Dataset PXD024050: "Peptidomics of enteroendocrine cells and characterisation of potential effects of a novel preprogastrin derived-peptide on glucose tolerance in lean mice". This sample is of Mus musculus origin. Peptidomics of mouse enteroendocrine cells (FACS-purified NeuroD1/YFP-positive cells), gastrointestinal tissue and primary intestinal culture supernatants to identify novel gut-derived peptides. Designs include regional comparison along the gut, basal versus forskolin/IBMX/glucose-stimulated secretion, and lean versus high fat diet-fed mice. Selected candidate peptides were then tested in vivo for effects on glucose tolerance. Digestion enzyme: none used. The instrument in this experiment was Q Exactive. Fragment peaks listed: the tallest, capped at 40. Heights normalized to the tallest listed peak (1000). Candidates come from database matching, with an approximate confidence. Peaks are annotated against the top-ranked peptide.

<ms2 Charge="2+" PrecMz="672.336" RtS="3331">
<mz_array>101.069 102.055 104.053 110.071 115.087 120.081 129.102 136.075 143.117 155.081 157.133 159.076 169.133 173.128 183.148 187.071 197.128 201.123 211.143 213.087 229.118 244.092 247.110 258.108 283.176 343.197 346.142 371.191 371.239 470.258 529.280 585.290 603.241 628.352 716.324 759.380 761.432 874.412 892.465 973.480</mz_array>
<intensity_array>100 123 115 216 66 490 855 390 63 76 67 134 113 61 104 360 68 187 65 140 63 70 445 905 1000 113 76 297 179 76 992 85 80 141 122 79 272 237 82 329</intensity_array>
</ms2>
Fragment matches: 247.110 -> y2 | 529.280 -> y5 | 628.352 -> y6 | 759.380 -> y7 | 874.412 -> y8 | 973.480 -> y9 | 187.071 -> b2 | 258.108 -> b3 | 371.191 -> b4 | 470.258 -> b5 | 585.290 -> b6 | 716.324 -> b7 | 159.076 -> a2 | 343.197 -> a4 | 155.081 -> PG internal | 169.133 -> VP-CO internal | 197.128 -> VP internal | 283.176 -> PGK internal | 346.142 -> VDM internal | 104.053 -> immonium M
Sequence: DAAIVDMVPGKPM
Match confidence: very high
Not ruled out: none found
Elemental formula: C58H98N14O18S2; Monoisotopic mass: 1342.6625 Da; Explained intensity: 61%; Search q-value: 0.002; Neutral mass: 1342.657 Da; Order taken from the database: D1-A2, P9-K11, P12-M13